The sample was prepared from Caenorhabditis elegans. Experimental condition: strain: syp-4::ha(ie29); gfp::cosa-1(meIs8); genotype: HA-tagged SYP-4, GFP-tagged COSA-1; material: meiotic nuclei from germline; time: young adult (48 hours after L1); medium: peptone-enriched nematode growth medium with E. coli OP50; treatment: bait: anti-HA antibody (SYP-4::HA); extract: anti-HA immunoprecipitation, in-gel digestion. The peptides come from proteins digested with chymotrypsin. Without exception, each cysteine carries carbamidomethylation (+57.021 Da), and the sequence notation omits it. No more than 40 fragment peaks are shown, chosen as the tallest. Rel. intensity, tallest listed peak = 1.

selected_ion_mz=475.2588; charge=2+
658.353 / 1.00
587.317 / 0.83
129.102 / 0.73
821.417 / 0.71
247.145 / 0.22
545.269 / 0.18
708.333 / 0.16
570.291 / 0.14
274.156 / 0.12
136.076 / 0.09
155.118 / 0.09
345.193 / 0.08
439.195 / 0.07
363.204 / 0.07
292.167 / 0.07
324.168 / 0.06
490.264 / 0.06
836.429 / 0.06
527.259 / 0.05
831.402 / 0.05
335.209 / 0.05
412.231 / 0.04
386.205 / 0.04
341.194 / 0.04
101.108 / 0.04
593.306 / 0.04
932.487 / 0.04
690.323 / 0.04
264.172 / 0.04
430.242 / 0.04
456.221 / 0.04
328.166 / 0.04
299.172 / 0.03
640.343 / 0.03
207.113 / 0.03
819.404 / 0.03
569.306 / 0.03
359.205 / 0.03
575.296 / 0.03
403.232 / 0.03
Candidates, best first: {"KYAPSRDL": 0.99}
Elemental formula: C42H68N12O13; Theoretical neutral mass: 948.5029 Da; Precursor error: +0.2 ppm; Bond coverage: 5 of 7; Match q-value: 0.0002; Protein: Probable voltage-dependent anion-selective channel (vdac-1, Q21752); Position in protein: 224-231; Residues the ladder does not order: R6-L8
Peaks accounted for:
  101.108 a1
  136.076 imm(Y)
  264.172 a2
  274.156 b2-18
  292.167 b2
  335.209 a3
  341.194 PSR internal
  345.193 b3-18
  363.204 b3
  386.205 y3-17
  403.232 y3
  412.231 APSR internal
  456.221 PSRD internal
  490.264 y4
  569.306 y5-18
  570.291 y5-17
  587.317 y5
  640.343 y6-18
  658.353 y6
  821.417 y7